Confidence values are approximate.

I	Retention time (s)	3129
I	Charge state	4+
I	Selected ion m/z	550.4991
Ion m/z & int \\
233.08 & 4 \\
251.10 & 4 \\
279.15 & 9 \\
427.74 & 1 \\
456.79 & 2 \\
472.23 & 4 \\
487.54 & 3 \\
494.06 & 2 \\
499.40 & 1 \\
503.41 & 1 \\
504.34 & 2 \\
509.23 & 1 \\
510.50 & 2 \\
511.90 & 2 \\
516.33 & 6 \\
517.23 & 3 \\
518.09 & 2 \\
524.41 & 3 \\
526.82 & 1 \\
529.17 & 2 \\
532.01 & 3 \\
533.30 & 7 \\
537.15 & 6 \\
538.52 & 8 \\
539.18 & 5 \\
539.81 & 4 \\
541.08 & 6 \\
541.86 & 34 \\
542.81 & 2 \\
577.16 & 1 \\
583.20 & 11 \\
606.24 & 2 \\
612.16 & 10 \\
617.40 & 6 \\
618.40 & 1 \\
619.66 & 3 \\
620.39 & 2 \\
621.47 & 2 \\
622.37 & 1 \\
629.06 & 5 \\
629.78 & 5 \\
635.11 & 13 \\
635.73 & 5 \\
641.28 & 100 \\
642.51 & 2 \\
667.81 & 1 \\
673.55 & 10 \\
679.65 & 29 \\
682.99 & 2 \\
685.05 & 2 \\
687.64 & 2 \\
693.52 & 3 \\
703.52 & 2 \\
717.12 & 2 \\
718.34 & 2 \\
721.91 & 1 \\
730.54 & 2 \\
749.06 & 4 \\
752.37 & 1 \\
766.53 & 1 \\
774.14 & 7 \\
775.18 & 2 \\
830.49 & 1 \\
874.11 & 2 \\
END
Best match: YDSSSISSMHSYHSLQNQK (99%)
Modifications: none | Calculated mass: 2197.9698 Da | Error: -1.2 ppm | Bond coverage: 4 of 18 | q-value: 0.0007 | Measured neutral mass: 2197.967 Da | Stretches of unproven order: S5-M9, H10-K19
Peak assignments: a2 251.10, b2 279.15, y15+++ or b11-H2O++ 583.20, y10++ 621.47, b6-H2O or y17-H2O+++ 635.11, y17+++ 641.28, b12++ or y18-H2O+++ 673.55, y18+++ 679.65, y15++ 874.11

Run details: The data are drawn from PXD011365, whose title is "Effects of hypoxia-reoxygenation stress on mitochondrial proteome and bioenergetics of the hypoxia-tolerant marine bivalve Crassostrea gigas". Sample source (organism): Magallana gigas. For digestion, trypsin was used. For these spectra the fragmentation method was CID. Fragments were measured at unit resolution, so match them within 0.5 m/z.